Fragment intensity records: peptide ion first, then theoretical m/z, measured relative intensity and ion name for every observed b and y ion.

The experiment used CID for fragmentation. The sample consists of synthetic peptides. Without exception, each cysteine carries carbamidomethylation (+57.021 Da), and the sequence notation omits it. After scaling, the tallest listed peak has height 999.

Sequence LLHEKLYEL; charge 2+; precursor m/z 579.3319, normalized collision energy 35
mz:227.175 ab:20 [b2]
mz:261.145 ab:20 [y2]
mz:364.234 ab:70 [b3]
mz:424.208 ab:20 [y3]
mz:449.263 ab:30 [b7^2+]
mz:466.248 ab:999 [y7^2+]
mz:493.277 ab:30 [b4]
mz:513.785 ab:300 [b8^2+]
mz:522.790 ab:220 [y8^2+]
mz:537.292 ab:10 [y4]
mz:621.372 ab:10 [b5]
mz:665.387 ab:50 [y5]
mz:734.456 ab:40 [b6]
mz:794.429 ab:130 [y6]
mz:897.519 ab:100 [b7]
mz:931.488 ab:90 [y7]
mz:1026.562 ab:30 [b8]

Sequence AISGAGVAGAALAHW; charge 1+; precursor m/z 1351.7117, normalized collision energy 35
mz:413.193 ab:10 [y3]
mz:526.277 ab:30 [y4]
mz:556.309 ab:20 [b7]
mz:597.314 ab:50 [y5]
mz:627.346 ab:10 [b8]
mz:668.352 ab:30 [y6]
mz:725.373 ab:90 [y7]
mz:755.405 ab:60 [b10]
mz:796.410 ab:100 [y8]
mz:826.442 ab:110 [b11]
mz:939.526 ab:90 [b12]
mz:952.500 ab:70 [y10]
mz:1010.563 ab:110 [b13]
mz:1023.537 ab:20 [y11]
mz:1080.558 ab:70 [y12]
mz:1147.622 ab:999 [b14]
mz:1167.591 ab:130 [y13]
mz:1280.675 ab:10 [y14]

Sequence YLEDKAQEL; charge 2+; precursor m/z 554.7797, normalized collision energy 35
mz:261.145 ab:60 [y2]
mz:277.155 ab:380 [b2]
mz:389.203 ab:20 [y3]
mz:406.197 ab:90 [b3]
mz:416.706 ab:40 [y7^2+]
mz:424.711 ab:20 [b7^2+]
mz:460.240 ab:30 [y4]
mz:473.248 ab:30 [y8^2+]
mz:489.232 ab:480 [b8^2+]
mz:521.224 ab:50 [b4]
mz:588.335 ab:50 [y5]
mz:649.319 ab:40 [b5]
mz:703.362 ab:220 [y6]
mz:720.356 ab:50 [b6]
mz:832.405 ab:999 [y7]
mz:848.415 ab:310 [b7]
mz:945.489 ab:40 [y8]
mz:977.457 ab:120 [b8]

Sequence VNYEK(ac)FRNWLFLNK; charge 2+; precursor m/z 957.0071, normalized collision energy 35
mz:374.240 ab:150 [y3]
mz:377.182 ab:40 [b3]
mz:467.761 ab:60 [y7^2+]
mz:506.225 ab:30 [b4]
mz:521.308 ab:340 [y4]
mz:545.811 ab:40 [y8^2+]
mz:547.275 ab:50 [b8^2+]
mz:634.392 ab:200 [y5]
mz:640.315 ab:100 [b9^2+]
mz:676.330 ab:140 [b5]
mz:696.857 ab:160 [b10^2+]
mz:704.398 ab:130 [y10^2+]
mz:768.920 ab:150 [y11^2+]
mz:770.391 ab:70 [b11^2+]
mz:820.472 ab:140 [y6]
mz:823.398 ab:70 [b6]
mz:826.933 ab:150 [b12^2+]
mz:850.451 ab:120 [y12^2+]
mz:883.954 ab:70 [b13^2+]
mz:907.473 ab:170 [y13^2+]
mz:934.515 ab:170 [y7]
mz:979.500 ab:130 [b7]
mz:1090.616 ab:130 [y8]
mz:1093.542 ab:190 [b8]
mz:1237.684 ab:170 [y9]
mz:1279.622 ab:370 [b9]
mz:1392.706 ab:999 [b10]
mz:1407.790 ab:60 [y10]
mz:1536.832 ab:40 [y11]
mz:1539.774 ab:689 [b11]
mz:1652.858 ab:609 [b12]
mz:1699.896 ab:30 [y12]
mz:1766.901 ab:130 [b13]

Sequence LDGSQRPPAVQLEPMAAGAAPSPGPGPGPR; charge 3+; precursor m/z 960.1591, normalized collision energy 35
mz:459.743 ab:20 [y10^2+]
mz:580.320 ab:20 [y6]
mz:631.846 ab:20 [b12^2+]
mz:637.342 ab:10 [y7]
mz:657.331 ab:10 [b6]
mz:696.367 ab:50 [b13^2+]
mz:734.394 ab:120 [y8]
mz:744.894 ab:110 [b14^2+]
mz:810.414 ab:20 [b15^2+]
mz:821.426 ab:20 [y9]
mz:845.933 ab:90 [b16^2+]
mz:881.451 ab:210 [b17^2+]
mz:909.962 ab:50 [b18^2+]
mz:918.479 ab:999 [y10]
mz:922.474 ab:20 [b9]
mz:929.467 ab:20 [y20^2+]
mz:945.481 ab:290 [b19^2+]
mz:980.999 ab:749 [b20^2+]
mz:989.516 ab:200 [y11]
mz:1021.543 ab:30 [b10]
mz:1029.526 ab:10 [b21^2+]
mz:1060.553 ab:60 [y12]
mz:1063.047 ab:10 [y23^2+]
mz:1073.042 ab:110 [b22^2+]
mz:1111.573 ab:20 [y24^2+]
mz:1117.575 ab:160 [y13]
mz:1149.601 ab:30 [b11]
mz:1188.612 ab:60 [y14]
mz:1189.624 ab:40 [y25^2+]
mz:1227.116 ab:30 [b26^2+]
mz:1259.649 ab:20 [y15]
mz:1262.685 ab:20 [b12]
mz:1391.728 ab:80 [b13]
mz:1487.742 ab:40 [y17]
mz:1488.781 ab:30 [b14]

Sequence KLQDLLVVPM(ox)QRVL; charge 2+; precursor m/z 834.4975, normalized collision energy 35
mz:370.245 ab:30 [b3]
mz:387.271 ab:10 [y3]
mz:485.272 ab:130 [b4]
mz:515.330 ab:20 [y4]
mz:598.356 ab:100 [b5]
mz:662.365 ab:20 [y5]
mz:711.440 ab:200 [b6]
mz:719.416 ab:80 [b12^2+]
mz:759.418 ab:999 [y6]
mz:768.950 ab:90 [b13^2+]
mz:770.450 ab:20 [y13^2+]
mz:810.508 ab:340 [b7]
mz:858.487 ab:480 [y7]
mz:909.577 ab:619 [b8]
mz:957.555 ab:420 [y8]
mz:1006.630 ab:90 [b9]
mz:1070.639 ab:250 [y9]
mz:1183.723 ab:190 [y10]
mz:1281.724 ab:10 [b11]
mz:1298.750 ab:60 [y11]
mz:1426.809 ab:30 [y12]
mz:1539.893 ab:20 [y13]

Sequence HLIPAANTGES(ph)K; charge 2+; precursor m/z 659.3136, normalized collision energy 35
mz:251.150 ab:649 [b2]
mz:302.184 ab:10 [b6^2+]
mz:314.111 ab:40 [y2]
mz:358.137 ab:10 [y6^2+]
mz:364.234 ab:549 [b3]
mz:409.730 ab:20 [b8^2+]
mz:429.174 ab:50 [y8^2+]
mz:443.154 ab:20 [y3]
mz:461.287 ab:20 [b4]
mz:477.700 ab:40 [y9^2+]
mz:500.175 ab:40 [y4]
mz:532.324 ab:30 [b5]
mz:534.242 ab:40 [y10^2+]
mz:586.261 ab:20 [b11^2+]
mz:590.784 ab:30 [y11^2+]
mz:601.223 ab:450 [y5]
mz:603.361 ab:210 [b6]
mz:715.266 ab:40 [y6]
mz:717.404 ab:30 [b7]
mz:786.303 ab:60 [y7]
mz:818.452 ab:30 [b8]
mz:857.340 ab:180 [y8]
mz:875.473 ab:20 [b9]
mz:954.393 ab:999 [y9]
mz:1004.516 ab:40 [b10]
mz:1067.477 ab:390 [y10]
mz:1171.514 ab:20 [b11]
mz:1180.561 ab:50 [y11]

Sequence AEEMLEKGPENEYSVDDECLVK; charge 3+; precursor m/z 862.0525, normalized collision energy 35
mz:246.181 ab:10 [y2]
mz:330.130 ab:40 [b3]
mz:359.265 ab:30 [y3]
mz:416.199 ab:20 [b7^2+]
mz:444.710 ab:130 [b8^2+]
mz:461.170 ab:80 [b4]
mz:489.234 ab:60 [y8^2+]
mz:493.237 ab:30 [b9^2+]
mz:519.296 ab:100 [y4]
mz:532.750 ab:30 [y9^2+]
mz:557.758 ab:70 [b10^2+]
mz:574.254 ab:130 [b5]
mz:614.282 ab:170 [y10^2+]
mz:614.779 ab:120 [b11^2+]
mz:648.339 ab:150 [y5]
mz:679.301 ab:460 [b12^2+]
mz:703.297 ab:290 [b6]
mz:735.824 ab:120 [y12^2+]
mz:760.832 ab:290 [b13^2+]
mz:763.365 ab:410 [y6]
mz:800.346 ab:130 [y13^2+]
mz:804.348 ab:310 [b14^2+]
mz:831.392 ab:320 [b7]
mz:848.872 ab:190 [y14^2+]
mz:853.883 ab:270 [b15^2+]
mz:877.383 ab:140 [y15^2+]
mz:878.392 ab:939 [y7]
mz:888.413 ab:120 [b8]
mz:911.396 ab:100 [b16^2+]
mz:941.430 ab:200 [y16^2+]
mz:968.909 ab:20 [b17^2+]
mz:977.461 ab:599 [y8]
mz:985.466 ab:10 [b9]
mz:1005.952 ab:340 [y17^2+]
mz:1033.431 ab:110 [b18^2+]
mz:1062.494 ab:280 [y18^2+]
mz:1064.493 ab:999 [y9]
mz:1113.446 ab:30 [b19^2+]
mz:1114.509 ab:160 [b10]
mz:1128.014 ab:150 [y19^2+]
mz:1169.988 ab:100 [b20^2+]
mz:1192.535 ab:280 [y20^2+]
mz:1219.522 ab:539 [b21^2+]
mz:1227.556 ab:300 [y10]
mz:1228.551 ab:300 [b11]
mz:1257.057 ab:20 [y21^2+]
mz:1356.599 ab:60 [y11]
mz:1357.594 ab:120 [b12]
mz:1470.642 ab:10 [y12]
mz:1520.657 ab:50 [b13]

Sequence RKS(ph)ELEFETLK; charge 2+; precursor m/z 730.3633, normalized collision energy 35
mz:260.197 ab:130 [y2]
mz:285.203 ab:699 [b2]
mz:347.668 ab:10 [b5^2+]
mz:361.245 ab:509 [y3]
mz:412.189 ab:20 [b6^2+]
mz:440.245 ab:50 [y7^2+]
mz:452.202 ab:80 [b3]
mz:485.723 ab:190 [b7^2+]
mz:490.287 ab:210 [y4]
mz:504.766 ab:150 [y8^2+]
mz:550.245 ab:150 [b8^2+]
mz:581.244 ab:340 [b4]
mz:588.265 ab:100 [y9^2+]
mz:600.768 ab:350 [b9^2+]
mz:637.356 ab:999 [y5]
mz:652.313 ab:80 [y10^2+]
mz:657.310 ab:679 [b10^2+]
mz:694.328 ab:290 [b5]
mz:766.398 ab:270 [y6]
mz:823.371 ab:460 [b6]
mz:879.482 ab:300 [y7]
mz:970.439 ab:110 [b7]
mz:1008.525 ab:779 [y8]
mz:1099.482 ab:230 [b8]
mz:1175.523 ab:659 [y9]
mz:1200.530 ab:90 [b9]
mz:1303.618 ab:20 [y10]
mz:1313.614 ab:100 [b10]

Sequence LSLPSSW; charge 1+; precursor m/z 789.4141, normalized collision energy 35
mz:292.129 ab:70 [y2]
mz:476.214 ab:999 [y4]
mz:498.292 ab:20 [b5]
mz:585.324 ab:100 [b6]
mz:589.298 ab:180 [y5]
mz:676.330 ab:30 [y6]

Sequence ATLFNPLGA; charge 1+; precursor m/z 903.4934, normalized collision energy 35
mz:357.213 ab:966 [y4]
mz:433.245 ab:55 [b4]
mz:471.256 ab:477 [y5]
mz:547.287 ab:677 [b5]
mz:618.325 ab:233 [y6]
mz:644.340 ab:166 [b6]
mz:731.409 ab:300 [y7]
mz:757.424 ab:966 [b7]
mz:814.446 ab:999 [b8]
mz:832.456 ab:133 [y8]

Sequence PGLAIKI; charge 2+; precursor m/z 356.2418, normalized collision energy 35
mz:132.102 ab:260 [y1]
mz:155.081 ab:320 [b2]
mz:260.197 ab:310 [y2]
mz:268.166 ab:300 [b3]
mz:279.205 ab:50 [y5^2+]
mz:290.694 ab:130 [b6^2+]
mz:339.203 ab:699 [b4]
mz:373.281 ab:160 [y3]
mz:444.318 ab:380 [y4]
mz:452.287 ab:999 [b5]
mz:557.402 ab:380 [y5]
mz:580.382 ab:529 [b6]
mz:614.424 ab:559 [y6]